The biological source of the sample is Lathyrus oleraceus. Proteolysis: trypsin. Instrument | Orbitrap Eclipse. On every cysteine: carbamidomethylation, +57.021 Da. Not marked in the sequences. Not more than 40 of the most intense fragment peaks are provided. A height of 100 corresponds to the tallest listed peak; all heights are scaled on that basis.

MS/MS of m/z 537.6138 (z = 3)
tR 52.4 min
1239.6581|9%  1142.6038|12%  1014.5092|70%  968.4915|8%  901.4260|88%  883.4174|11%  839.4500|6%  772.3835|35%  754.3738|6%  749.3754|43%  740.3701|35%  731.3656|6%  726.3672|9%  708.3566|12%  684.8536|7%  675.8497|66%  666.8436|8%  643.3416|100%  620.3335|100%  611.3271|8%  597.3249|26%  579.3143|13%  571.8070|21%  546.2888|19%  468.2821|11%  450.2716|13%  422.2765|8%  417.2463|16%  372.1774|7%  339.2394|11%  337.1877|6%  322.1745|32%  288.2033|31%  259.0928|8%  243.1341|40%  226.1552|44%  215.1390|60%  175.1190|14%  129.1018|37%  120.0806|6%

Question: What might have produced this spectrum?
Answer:
1. IEEPKIEEPEEIR (prob. 0.99)

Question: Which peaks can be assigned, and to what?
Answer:
mz,ion
175.1190,y1+
215.1390,a2+
226.1552,int PK
243.1341,b2+
259.0928,int EE
288.2033,y2+
322.1745,y5++
339.2394,int PKI
372.1774,b3+
417.2463,y3+
468.2821,int EPKI
546.2888,y4+
571.8070,y9++
579.3143,b5-H2O+
597.3249,b5+
611.3271,y10-H2O++
620.3335,y10++
643.3416,y5+
675.8497,y11-H2O++
684.8536,y11++
740.3701,y12-H2O++
749.3754,y12++
754.3738,y6-H2O+
772.3835,y6+
839.4500,b7+
883.4174,y7-H2O+
901.4260,y7+
968.4915,b8+
1014.5092,y8+
1142.6038,y9+
1239.6581,y10+

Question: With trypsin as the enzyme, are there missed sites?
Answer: 1 found, after K5.

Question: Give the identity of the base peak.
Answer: The identity of the m/z 620.3335 peak is y10++: the last 10 residues (PKIEEPEEIR), charge 2+.

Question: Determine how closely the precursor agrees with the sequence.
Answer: Theoretical m/z 537.6139; mass error -0.2 ppm.